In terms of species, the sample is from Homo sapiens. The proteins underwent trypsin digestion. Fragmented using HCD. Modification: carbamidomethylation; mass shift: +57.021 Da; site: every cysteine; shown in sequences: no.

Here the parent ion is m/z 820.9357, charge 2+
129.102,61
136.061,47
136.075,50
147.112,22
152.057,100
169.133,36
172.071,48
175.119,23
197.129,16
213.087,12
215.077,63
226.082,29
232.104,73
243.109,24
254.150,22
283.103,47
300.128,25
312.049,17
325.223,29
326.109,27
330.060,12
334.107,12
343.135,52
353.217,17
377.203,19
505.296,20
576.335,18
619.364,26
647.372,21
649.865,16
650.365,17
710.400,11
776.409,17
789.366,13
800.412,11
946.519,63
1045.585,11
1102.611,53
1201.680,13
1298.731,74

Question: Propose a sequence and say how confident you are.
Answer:
- [Carbamyl]-GNQPVGVGLEAAKTEK, very high

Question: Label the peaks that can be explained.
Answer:
129.10 y1-H2O
147.11 y1
215.08 b2
254.15 int. PVG
326.11 b3-NH3
343.14 b3
353.22 int. PVGV
377.20 y3
505.30 y4
576.34 y5
647.37 y6
649.87 y13++
650.37 y13++ isotope
776.41 y7
946.52 y9
1045.59 y10
1102.61 y11
1201.68 y12
1298.73 y13

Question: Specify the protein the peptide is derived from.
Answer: Thrombospondin-2 (THBS2, P35442), residues 628 to 643.